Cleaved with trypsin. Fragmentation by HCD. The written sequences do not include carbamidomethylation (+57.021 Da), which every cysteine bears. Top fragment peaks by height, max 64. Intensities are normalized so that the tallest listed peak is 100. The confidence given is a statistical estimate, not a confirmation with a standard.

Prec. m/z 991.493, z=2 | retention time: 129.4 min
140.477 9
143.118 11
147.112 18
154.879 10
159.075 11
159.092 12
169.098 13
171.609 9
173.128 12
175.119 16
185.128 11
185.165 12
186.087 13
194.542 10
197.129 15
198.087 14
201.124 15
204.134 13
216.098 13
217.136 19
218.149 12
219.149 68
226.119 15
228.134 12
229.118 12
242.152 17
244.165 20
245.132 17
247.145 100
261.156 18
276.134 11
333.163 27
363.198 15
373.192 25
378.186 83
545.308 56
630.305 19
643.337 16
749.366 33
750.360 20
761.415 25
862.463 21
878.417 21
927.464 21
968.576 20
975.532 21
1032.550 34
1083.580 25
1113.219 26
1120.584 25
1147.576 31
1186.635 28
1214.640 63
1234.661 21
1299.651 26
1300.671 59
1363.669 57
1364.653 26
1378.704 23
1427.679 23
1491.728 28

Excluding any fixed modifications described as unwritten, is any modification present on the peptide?
Yes, list deamidation on N8 and oxidation on M13.

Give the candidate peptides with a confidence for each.
FVMLQSEN[+0.9840]GLLGM[+15.9949]GPFPK
Reliability: 0.99
Other contenders: none found

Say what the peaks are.
b2+ 247.145, b3+ 378.186, a2+ 219.149, y13+ 1363.669, y5+ 545.308, y10+ 1032.550, y7+ 749.366, y11+ 1147.576, y14+ 1491.728, y13-CH4SO+ 1299.651, MLQ internal 373.192, y11-CH4SO+ 1083.580, y8+ 862.463, y9+ 975.532, y2+ 244.165, ML-CO internal 217.136, y12-NH3++ 630.305, y1+ 147.112, LQ internal 242.152, ML internal 245.132, QS-H2O internal 198.087, QS internal 216.098

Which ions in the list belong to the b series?
b2 and b3.

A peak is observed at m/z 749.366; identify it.
Peak at m/z 749.366, assigned y7+: the last 7 residues (GMGPFPK), charge 1+.

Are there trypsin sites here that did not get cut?
None.

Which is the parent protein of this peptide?
Succinyl-CoA--3-ketoacid-CoA transferase (B9G79_08660, A0A1Z3N896, Bdellovibrio bacteriovorus), residues 41 to 58.